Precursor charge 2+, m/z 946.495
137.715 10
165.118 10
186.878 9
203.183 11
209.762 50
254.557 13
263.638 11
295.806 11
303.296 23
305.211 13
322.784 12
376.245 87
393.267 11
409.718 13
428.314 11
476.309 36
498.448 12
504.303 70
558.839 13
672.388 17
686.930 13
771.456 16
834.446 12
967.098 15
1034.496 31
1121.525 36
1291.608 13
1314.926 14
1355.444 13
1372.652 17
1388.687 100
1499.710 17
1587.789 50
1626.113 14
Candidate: (itraq8)-AQPAVSPSNQTFGQR
Confidence in the match: 90%
Modifications: an iTRAQ 8-plex tag on the N-terminus
Calculated mass: 1890.9855 Da
Matched intensity: 54%
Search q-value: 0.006
Peaks accounted for:
137.715 10 n/a
165.118 10 n/a
186.878 9 n/a
203.183 11 n/a
209.762 50 n/a
254.557 13 n/a
263.638 11 n/a
295.806 11 n/a
303.296 23 n/a
305.211 13 tag ion
322.784 12 n/a
376.245 87 b1
393.267 11 n/a
409.718 13 n/a
428.314 11 n/a
476.309 36 a2
498.448 12 n/a
504.303 70 b2
558.839 13 n/a
672.388 17 b4
686.930 13 n/a
771.456 16 b5
834.446 12 n/a
967.098 15 n/a
1034.496 31 y9
1121.525 36 y10
1291.608 13 y12
1314.926 14 n/a
1355.444 13 n/a
1372.652 17 n/a
1388.687 100 y13
1499.710 17 y14-NH3
1587.789 50 n/a
1626.113 14 n/a

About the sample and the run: The sample comes from Triticum aestivum. Sample details: strain: near-isogenic line pair qDSI.4B.1-8; material: flag leaf; time: 7 days after anthesis; fraction: 8. For digestion, trypsin was used. Tandem mass spectra were obtained on Q Exactive HF.